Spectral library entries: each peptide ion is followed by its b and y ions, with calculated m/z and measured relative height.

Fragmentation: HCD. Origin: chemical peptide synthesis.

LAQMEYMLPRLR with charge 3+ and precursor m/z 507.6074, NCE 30
<pre>
• [175.119:180] y1
• [185.128:250] b2
• [271.182:20] y4^2
• [288.203:30] y2
• [313.187:100] b3
• [327.724:70] y5^2
• [393.244:100] y6^2
• [474.776:320] y7^2
• [539.297:440] y8^2
• [541.357:70] y4
• [604.818:919] y9^2
• [654.441:20] y5
• [668.847:999] y10^2
• [704.365:899] y11^2
• [785.481:20] y6
• [1077.587:10] y8
</pre>

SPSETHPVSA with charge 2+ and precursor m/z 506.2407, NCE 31
<pre>
• [177.087:400] y2
• [185.092:659] b2
• [272.124:100] b3
• [320.140:60] b6^2
• [368.667:60] b7^2
• [373.208:529] y4
• [401.167:40] b4
• [418.201:260] b8^2
• [461.717:70] b9^2
• [462.725:739] y9^2
• [510.267:70] y5
• [639.273:380] b6
• [736.326:40] b7
• [740.357:170] y7
• [827.389:999] y8
• [835.394:120] b8
• [924.442:110] y9
</pre>

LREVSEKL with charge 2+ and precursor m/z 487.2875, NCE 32
<pre>
• [132.102:60] y1
• [260.197:140] y2
• [270.192:20] b2
• [399.235:50] b3
• [421.740:40] b7^2
• [430.745:420] y7^2
• [476.271:20] y4
• [498.303:150] b4
• [585.336:210] b5
• [714.378:999] b6
• [842.473:170] b7
• [860.484:70] y7
</pre>

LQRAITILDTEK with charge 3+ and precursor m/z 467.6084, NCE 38
<pre>
• [147.113:549] y1
• [199.629:150] b3^2
• [235.148:100] b4^2
• [242.150:90] b2
• [276.155:330] y2
• [291.690:30] b5^2
• [342.214:60] b6^2
• [377.203:749] y3
• [398.251:480] b3
• [469.288:659] b4
• [492.230:709] y4
• [580.338:60] y10^2
• [582.372:430] b5
• [605.314:999] y5
• [644.367:80] y11^2
• [683.420:709] b6
• [718.398:250] y6
• [796.504:200] b7
• [819.446:180] y7
</pre>

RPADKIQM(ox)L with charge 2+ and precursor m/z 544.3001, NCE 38
<pre>
• [132.102:102] y1
• [254.161:82] b2
• [279.137:245] y2
• [341.206:122] b6^2
• [405.235:82] b7^2
• [407.196:31] y3
• [417.723:20] y7^2
• [440.225:999] b4
• [478.753:41] b8^2
• [568.320:683] b5
• [681.404:428] b6
• [763.402:20] y6
• [809.463:377] b7
• [834.439:20] y7
• [931.492:20] y8
</pre>

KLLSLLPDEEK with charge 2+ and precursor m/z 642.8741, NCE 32
<pre>
• [147.113:121] y1
• [242.186:141] b2
• [276.155:141] y2
• [355.270:141] b3
• [405.198:111] y3
• [442.302:50] b4
• [520.225:30] y4
• [555.386:91] b5
• [617.278:999] y5
• [668.471:172] b6
• [730.362:252] y6
• [843.446:121] y7
• [880.550:40] b8
• [930.478:383] y8
• [1009.593:50] b9
• [1043.562:484] y9
• [1138.635:30] b10
• [1156.646:182] y10
</pre>

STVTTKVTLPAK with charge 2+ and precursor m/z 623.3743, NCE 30
<pre>
• [147.113:420] y1
• [189.087:350] b2
• [218.150:80] y2
• [288.155:100] b3
• [315.203:999] y3
• [389.203:130] b4
• [428.287:120] y4
• [429.276:110] y8^2
• [479.800:400] y9^2
• [529.334:689] y5
• [579.858:140] y11^2
• [618.346:40] b6
• [628.403:310] y6
• [717.414:150] b7
• [756.498:310] y7
• [818.462:110] b8
• [857.545:380] y8
• [958.593:579] y9
• [1057.662:160] y10
</pre>

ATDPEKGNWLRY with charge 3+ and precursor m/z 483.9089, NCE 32
<pre>
• [173.092:150] b2
• [182.081:30] y1
• [288.119:10] b3
• [338.182:80] y2
• [451.266:110] y3
• [468.756:230] y7^2
• [533.277:80] y8^2
• [581.804:999] y9^2
• [637.346:80] y4
• [639.317:190] y10^2
• [689.841:50] y11^2
• [751.389:60] y5
• [808.410:390] y6
• [936.505:200] y7
• [1065.548:90] y8
• [1162.600:10] y9
</pre>

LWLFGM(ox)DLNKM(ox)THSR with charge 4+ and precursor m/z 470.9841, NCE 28
<pre>
• [175.119:20] y1
• [262.151:30] y2
• [300.171:470] b2
• [388.198:30] y6^2
• [399.210:30] y3
• [413.255:30] b3
• [422.197:10] y10^3
• [441.204:120] y11^3
• [445.219:60] y7^2
• [490.227:539] y12^3
• [500.258:50] y4
• [501.761:60] y8^2
• [527.922:669] y13^3
• [559.275:120] y9^2
• [589.948:50] y14^3
• [617.345:10] b5
• [632.792:70] y10^2
• [647.293:40] y5
• [661.303:999] y11^2
• [734.837:799] y12^2
• [775.388:20] y6
• [791.379:100] y13^2
• [889.431:20] y7
</pre>

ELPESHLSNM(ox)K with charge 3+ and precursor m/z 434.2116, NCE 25
<pre>
• [147.113:20] y1
• [243.134:50] b2
• [304.657:20] y5^2
• [373.187:20] y6^2
• [408.191:20] y3
• [416.703:80] y7^2
• [481.224:90] y8^2
• [495.223:70] y4
• [529.750:999] y9^2
• [608.307:40] y5
• [745.366:10] y6
• [832.398:40] y7
</pre>

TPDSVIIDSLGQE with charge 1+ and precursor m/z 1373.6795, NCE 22
<pre>
• [500.235:180] b5
• [613.319:519] b6
• [648.284:70] y6
• [726.403:869] b7
• [761.368:420] y7
• [841.430:909] b8
• [874.452:360] y8
• [928.462:430] b9
• [973.520:40] y9
• [1041.546:999] b10
• [1060.552:60] y10
• [1098.568:410] b11
• [1175.579:70] y11
• [1226.626:989] b12
</pre>